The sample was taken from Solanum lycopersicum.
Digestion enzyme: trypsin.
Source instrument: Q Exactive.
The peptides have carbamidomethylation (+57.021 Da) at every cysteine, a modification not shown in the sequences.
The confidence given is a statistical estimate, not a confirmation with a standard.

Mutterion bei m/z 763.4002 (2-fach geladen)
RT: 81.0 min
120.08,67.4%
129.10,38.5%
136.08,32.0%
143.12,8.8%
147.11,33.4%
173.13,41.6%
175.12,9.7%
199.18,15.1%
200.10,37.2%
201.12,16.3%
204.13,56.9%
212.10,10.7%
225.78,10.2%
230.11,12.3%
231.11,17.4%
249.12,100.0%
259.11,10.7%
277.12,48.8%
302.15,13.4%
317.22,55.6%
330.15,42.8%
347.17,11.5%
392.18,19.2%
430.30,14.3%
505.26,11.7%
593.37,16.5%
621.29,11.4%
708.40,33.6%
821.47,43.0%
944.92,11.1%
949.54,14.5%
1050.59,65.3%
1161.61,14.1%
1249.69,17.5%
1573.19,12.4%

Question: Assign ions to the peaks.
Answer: 147.11 y1, 204.13 y2, 317.22 y3, 430.30 y4, 593.37 y5, 708.40 y6, 821.47 y7, 949.54 y8, 1050.59 y9, 1249.69 y11, 277.12 b2, 129.10 y1-H2O, 1161.61 y10-NH3, 259.11 b2-H2O, 330.15 b3-H2O, 249.12 a2, 200.10 int AQ, 212.10 int QT-H2O, 230.11 int QT, 347.17 int FAQ, 392.18 int IDY, 505.26 int IDYI, 120.08 immonium F, 136.08 immonium Y

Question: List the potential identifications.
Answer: EFAQTQIDYILGK
Match probability: 0.99

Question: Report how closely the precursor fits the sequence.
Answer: The calculated value is m/z 763.3985, and the resulting error is +2.3 ppm.

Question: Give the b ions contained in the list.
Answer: b2.

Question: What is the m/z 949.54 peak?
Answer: The annotation at m/z 949.54 is y8, which stands for the last 8 residues (QIDYILGK), charge 1+.

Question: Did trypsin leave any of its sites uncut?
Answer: The peptide contains none.